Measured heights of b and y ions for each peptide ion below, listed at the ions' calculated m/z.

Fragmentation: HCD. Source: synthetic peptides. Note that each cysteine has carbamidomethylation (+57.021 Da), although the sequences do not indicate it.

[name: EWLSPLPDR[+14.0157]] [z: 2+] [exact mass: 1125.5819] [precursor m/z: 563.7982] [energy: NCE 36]
811.4672;45 = y7,698.3832;70 = y6,611.3511;100 = y5,514.2984;9 = y4,429.2133;3 = b3,401.2143;36 = y3,349.6952;2 = y6++,316.1292;28 = b2,306.1792;7 = y5++,189.1346;30 = y1
END

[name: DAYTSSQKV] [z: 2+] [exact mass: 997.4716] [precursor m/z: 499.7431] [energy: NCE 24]
881.4000;4 = b8,812.4149;63 = y7,753.3050;4 = b7,649.3515;100 = y6,548.3038;53 = y5,538.2144;2 = b5,461.2718;14 = y4,451.1823;17 = b4,442.2296;2 = y8++,441.2036;5 = b8++
406.7111;49 = y7++,374.2398;3 = y3,350.1347;27 = b3,246.1812;11 = y2,187.0713;35 = b2,118.0863;5 = y1
END

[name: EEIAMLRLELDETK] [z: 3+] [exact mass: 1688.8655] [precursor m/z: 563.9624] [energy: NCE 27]
847.4407;2 = y7,780.9187;3 = y13++,734.3567;1 = y6,716.3974;35 = y12++,659.8554;100 = y11++,624.3369;56 = y10++,605.3141;4 = y5,558.8166;34 = y9++,502.2746;9 = y8++,492.2300;2 = y4
377.2031;3 = y3,259.0925;9 = b2,248.1605;9 = y2,147.1128;3 = y1
END

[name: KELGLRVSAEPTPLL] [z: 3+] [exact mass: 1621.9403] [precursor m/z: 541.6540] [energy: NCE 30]
1083.6157;5 = b10,746.4301;14 = b14++,689.8881;7 = b13++,641.3617;100 = b12++,590.8379;13 = b11++,542.3115;31 = b10++,541.8138;2 = y10++,541.3344;3 = b5,477.7902;2 = b9++,428.2504;2 = b4
342.2387;25 = y3,245.1860;6 = y2,132.1019;19 = y1
END

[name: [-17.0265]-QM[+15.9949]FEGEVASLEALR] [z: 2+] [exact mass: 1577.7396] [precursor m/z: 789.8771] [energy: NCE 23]
1320.6794;5 = y12,1173.6110;9 = y11,1044.5684;54 = y10,987.5469;9 = y9,891.3553;16 = b8,858.5043;60 = y8,820.3182;39 = b7,759.4359;100 = y7,721.2498;46 = b6,688.3988;58 = y6
660.8433;10 = y12++,601.3668;14 = y5,592.2072;17 = b5,535.1857;43 = b4,488.2827;31 = y4,406.1431;34 = b3,359.2401;23 = y3,288.2030;7 = y2,259.0747;21 = b2,175.1190;18 = y1
END

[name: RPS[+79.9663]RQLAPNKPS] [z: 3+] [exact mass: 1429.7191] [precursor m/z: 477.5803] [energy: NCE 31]
889.4404;7 = b7,818.4033;3 = b6,705.3192;1 = b5,614.8192;4 = b10++,613.3304;4 = y6,550.7717;2 = b9++,542.2933;8 = y5,409.7053;7 = b6++,353.1632;5 = b5++,331.1976;4 = y3
289.1339;2 = b4++,271.6503;3 = y5++,254.1611;18 = b2,203.1026;100 = y2
END

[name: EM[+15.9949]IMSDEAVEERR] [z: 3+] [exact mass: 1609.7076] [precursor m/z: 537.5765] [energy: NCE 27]
667.8221;87 = y11++,611.2800;100 = y10++,545.7598;73 = y9++,502.2438;10 = y8++,444.7303;10 = y7++,390.1693;2 = b3,380.2090;3 = y6++,331.2201;3 = y2,277.0853;7 = b2,175.1190;3 = y1
166.1137;1 = y2++
END

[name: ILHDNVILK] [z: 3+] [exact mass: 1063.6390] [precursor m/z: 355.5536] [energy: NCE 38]
701.4192;4 = y6,692.3726;6 = b6,593.3042;14 = b5,586.3923;2 = y5,479.2613;20 = b4,472.3493;2 = y4,419.7427;7 = y7++,373.2809;13 = y3,364.2343;16 = b3,260.1969;61 = y2
240.1343;1 = b4++,227.1754;6 = b2,147.1128;100 = y1
END

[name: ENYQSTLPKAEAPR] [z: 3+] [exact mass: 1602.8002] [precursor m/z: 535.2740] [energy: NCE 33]
1069.6000;10 = y10,982.5680;5 = y9,881.5203;6 = y8,768.4363;81 = y7,737.8860;3 = y13++,680.8646;19 = y12++,671.3835;13 = y6,599.3329;25 = y11++,543.2885;45 = y5,535.3036;80 = y10++
491.7876;10 = y9++,472.2514;14 = y4,441.2638;19 = y8++,407.1561;3 = b3,384.7218;100 = y7++,343.2088;20 = y3,336.1954;10 = y6++,272.1717;6 = y2,244.0928;15 = b2,175.1190;4 = y1
END

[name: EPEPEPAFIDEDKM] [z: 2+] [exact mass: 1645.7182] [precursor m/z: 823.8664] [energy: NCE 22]
1420.6301;3 = y12,1369.5795;3 = b12,1291.5875;25 = y11,1254.5525;2 = b11,1194.5347;3 = y10,1125.5099;2 = b10,1065.4921;100 = y9,1010.4829;3 = b9,968.4393;4 = y8,897.3989;27 = b8
759.3450;6 = y13++,750.3304;33 = b7,710.8187;12 = y12++,646.2974;90 = y11++,637.2498;44 = y5,582.2406;4 = b5,533.2497;7 = y9++,522.2228;10 = y4,393.1802;13 = y3,356.1452;18 = b3
278.1533;11 = y2,227.1026;35 = b2,150.0583;3 = y1
END

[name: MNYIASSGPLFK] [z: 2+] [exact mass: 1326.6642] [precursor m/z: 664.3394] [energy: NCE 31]
1196.6310;5 = y11,1082.5880;26 = y10,919.5247;40 = y9,806.4407;100 = y8,735.4036;36 = y7,648.3715;14 = y6,593.2752;1 = b5,561.3395;14 = y5,522.2381;3 = b4,504.3181;11 = y4
409.1540;53 = b3,294.1812;10 = y2,246.0907;83 = b2,147.1128;4 = y1
END

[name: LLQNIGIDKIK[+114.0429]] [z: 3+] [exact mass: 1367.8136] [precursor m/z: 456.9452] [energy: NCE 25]
1014.5942;14 = y8,900.5513;13 = y7,787.4672;100 = y6,730.4457;56 = y5,639.3824;35 = b6,617.3617;97 = y4,571.8300;37 = y9++,502.3347;16 = y3,469.2769;45 = b4,450.7793;13 = y7++
394.2372;8 = y6++,374.2398;12 = y2,365.7265;11 = y5++,355.2340;11 = b3,261.1557;28 = y1,227.1754;54 = b2
END

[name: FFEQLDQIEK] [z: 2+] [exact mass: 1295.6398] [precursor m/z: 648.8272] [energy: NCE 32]
1149.5786;15 = y9,1002.5102;76 = y8,873.4677;33 = y7,780.3563;1 = b6,745.4091;47 = y6,665.3293;3 = b5,632.3250;50 = y5,575.2930;2 = y9++,552.2453;5 = b4,517.2980;28 = y4
437.2375;2 = y7++,424.1867;17 = b3,389.2395;28 = y3,373.2082;2 = y6++,295.1441;100 = b2,276.1554;37 = y2,147.1128;28 = y1
END